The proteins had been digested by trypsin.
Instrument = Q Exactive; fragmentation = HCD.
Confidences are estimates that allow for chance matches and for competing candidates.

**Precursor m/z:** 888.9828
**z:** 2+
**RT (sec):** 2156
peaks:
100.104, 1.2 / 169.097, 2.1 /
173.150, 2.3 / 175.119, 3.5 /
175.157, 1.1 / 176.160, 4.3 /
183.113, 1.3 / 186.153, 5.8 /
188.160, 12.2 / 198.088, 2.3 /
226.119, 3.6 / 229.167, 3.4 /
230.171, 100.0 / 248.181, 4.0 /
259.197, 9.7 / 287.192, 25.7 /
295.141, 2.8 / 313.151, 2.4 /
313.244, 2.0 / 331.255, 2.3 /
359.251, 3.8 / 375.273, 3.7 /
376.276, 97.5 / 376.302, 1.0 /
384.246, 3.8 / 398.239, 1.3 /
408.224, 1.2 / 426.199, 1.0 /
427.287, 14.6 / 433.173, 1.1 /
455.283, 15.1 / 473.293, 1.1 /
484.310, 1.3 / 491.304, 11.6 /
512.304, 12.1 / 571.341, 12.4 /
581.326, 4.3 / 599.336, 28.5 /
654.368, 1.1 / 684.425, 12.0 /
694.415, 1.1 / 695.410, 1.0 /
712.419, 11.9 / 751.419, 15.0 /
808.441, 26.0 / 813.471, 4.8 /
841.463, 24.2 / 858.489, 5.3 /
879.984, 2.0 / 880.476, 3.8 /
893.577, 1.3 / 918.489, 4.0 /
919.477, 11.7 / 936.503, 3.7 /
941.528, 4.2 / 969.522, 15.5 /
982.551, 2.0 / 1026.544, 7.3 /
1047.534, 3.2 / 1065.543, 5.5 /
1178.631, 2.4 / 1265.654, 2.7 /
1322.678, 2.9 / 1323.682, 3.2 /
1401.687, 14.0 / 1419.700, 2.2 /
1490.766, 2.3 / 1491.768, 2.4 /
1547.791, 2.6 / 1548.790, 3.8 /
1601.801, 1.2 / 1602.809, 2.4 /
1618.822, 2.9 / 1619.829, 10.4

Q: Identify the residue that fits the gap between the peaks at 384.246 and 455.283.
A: Peak-to-peak difference 71.037; matches alanine (A), residue mass 71.037.

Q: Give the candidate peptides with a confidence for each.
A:
1. (+229.16)-GPAGSIEQGPYDK(+229.16)	99%

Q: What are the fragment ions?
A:
| m/z | ion |
|---|---|
| 230.171 | cleaved tag |
| 376.276 | y(1) |
| 599.336 | b(5) |
| 808.441 | y(5) |
| 287.192 | b(1) |
| 841.463 | b(7) |
| 969.522 | b(8) |
| 455.283 | b(3) |
| 751.419 | y(4) |
| 427.287 | a(3) |
| 1401.687 | b(12) |
| 571.341 | a(5) |
| 512.304 | b(4) |
| 684.425 | a(6) |
| 712.419 | b(6) |
| 919.477 | y(6)-17 |
| 491.304 | y(2) |
| 259.197 | a(1) |
| 1026.544 | b(9) |
| 1065.543 | y(7) |
| 813.471 | a(7) |
| 581.326 | b(5)-18 |
| 941.528 | a(8) |
| 918.489 | y(6)-18 |
| 359.251 | y(1)-17 |
| 384.246 | b(2) |
| 880.476 | prec-17^2+ |
| 936.503 | y(6) |
| 226.119 | int PAG |
| 1323.682 | y(10) M+1 |
| 1047.534 | y(7)-18 |
| 1322.678 | y(10) |
| 1265.654 | y(9) |
| 1178.631 | y(8) |
| 313.151 | int PAGS |
| 1491.768 | y(12) M+1 |
| 1490.766 | y(12) |
| 169.097 | int PA |
| 879.984 | prec-18^2+ |
| 484.310 | a(4) |
| 694.415 | b(6)-18 |
| 473.293 | y(2)-18 |
| 433.173 | int GPYD |
| 654.368 | y(3) |

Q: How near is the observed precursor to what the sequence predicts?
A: The expected m/z is 888.9803, making the error +2.9 ppm.